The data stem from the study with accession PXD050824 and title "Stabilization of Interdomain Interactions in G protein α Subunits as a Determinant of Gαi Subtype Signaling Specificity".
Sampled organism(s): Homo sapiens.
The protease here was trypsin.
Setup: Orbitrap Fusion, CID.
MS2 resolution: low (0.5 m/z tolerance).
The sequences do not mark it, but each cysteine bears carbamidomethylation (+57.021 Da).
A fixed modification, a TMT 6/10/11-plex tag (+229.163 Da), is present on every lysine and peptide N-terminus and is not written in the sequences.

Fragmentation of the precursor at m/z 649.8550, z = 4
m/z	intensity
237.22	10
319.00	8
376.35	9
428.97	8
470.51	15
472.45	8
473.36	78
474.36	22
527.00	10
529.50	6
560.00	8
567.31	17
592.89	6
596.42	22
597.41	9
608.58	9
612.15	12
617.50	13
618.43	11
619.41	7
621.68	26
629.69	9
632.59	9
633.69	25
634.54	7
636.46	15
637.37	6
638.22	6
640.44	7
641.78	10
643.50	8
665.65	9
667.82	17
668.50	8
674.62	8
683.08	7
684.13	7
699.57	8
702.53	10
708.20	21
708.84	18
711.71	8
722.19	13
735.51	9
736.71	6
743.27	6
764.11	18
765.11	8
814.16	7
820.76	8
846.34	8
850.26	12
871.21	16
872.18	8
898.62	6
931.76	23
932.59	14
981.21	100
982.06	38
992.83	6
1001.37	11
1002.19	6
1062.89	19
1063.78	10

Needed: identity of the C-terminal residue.
The residue is lysine (K).

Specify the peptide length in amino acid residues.
It has 17 residues.

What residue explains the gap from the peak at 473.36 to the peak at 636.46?
Difference 163.10, in line with tyrosine (Y) (residue mass 163.06).

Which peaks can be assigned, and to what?
376.35 -> y1 +K | 473.36 -> y2 +P | 237.22 -> y2 2+ | 636.46 -> y3 +Y | 319.00 -> y3 2+ | 735.51 -> y4 +V | 898.62 -> y5 +Y | 764.11 -> y10 2+ | 820.76 -> y11 2+ +I | 871.21 -> y12 2+ +T | 1001.37 -> y14 2+ +PY | 596.42 -> b3 +HTQ | 428.97 -> b5 2+ +PY | 617.50 -> b8 2+ +TIY | 529.50 -> b11 3+ +TNH | 850.26 -> b12 2+ +L | 567.31 -> b12 3+ | 931.76 -> b13 2+ +Y | 981.21 -> b14 2+ +V | 1062.89 -> b15 2+ +Y | 608.58 -> b8-H2O 2+ | 667.82 -> b9 2+ or y14 3+ | 474.36 -> y2 13C | 597.41 -> b3 13C | 637.37 -> y3 13C

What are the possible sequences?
{"HTQPYTIYTNHLYVYPK": "99%"}

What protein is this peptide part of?
Dedicator of cytokinesis protein 9 (DOCK9, Q9BZ29), residues 632 to 648.